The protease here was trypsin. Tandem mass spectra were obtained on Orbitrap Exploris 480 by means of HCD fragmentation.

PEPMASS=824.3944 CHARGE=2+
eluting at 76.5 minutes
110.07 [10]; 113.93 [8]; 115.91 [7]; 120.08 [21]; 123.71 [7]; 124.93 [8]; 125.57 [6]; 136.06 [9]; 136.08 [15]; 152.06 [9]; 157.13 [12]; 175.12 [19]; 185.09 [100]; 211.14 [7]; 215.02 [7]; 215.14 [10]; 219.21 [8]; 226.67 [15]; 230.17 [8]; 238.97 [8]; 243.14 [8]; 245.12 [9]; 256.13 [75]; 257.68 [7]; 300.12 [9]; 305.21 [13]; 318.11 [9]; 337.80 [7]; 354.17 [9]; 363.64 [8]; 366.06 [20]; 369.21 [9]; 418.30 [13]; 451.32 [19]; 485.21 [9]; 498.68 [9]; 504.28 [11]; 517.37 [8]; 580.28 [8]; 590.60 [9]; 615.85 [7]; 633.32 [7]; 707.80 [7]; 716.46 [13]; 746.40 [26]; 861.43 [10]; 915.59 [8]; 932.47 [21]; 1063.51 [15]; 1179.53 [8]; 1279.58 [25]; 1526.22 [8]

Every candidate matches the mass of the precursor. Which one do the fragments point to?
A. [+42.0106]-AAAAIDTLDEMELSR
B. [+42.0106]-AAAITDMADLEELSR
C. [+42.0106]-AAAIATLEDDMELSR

(B)
The b and y ions that match come to 4 for A, 11 for B and 6 for C.

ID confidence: 0.99
What each peak is: b2 (185.09) | b3 (256.13) | y6 (746.40) | y11 (1279.58) | y8 (932.47) | y1 (175.12) | y9 (1063.51) | y4 (504.28) | y7 (861.43) | int. IT (215.14) | int. DMA (318.11) | y2-17 (245.12) | b4 (369.21) | int. LE (243.14) | y5 (633.32)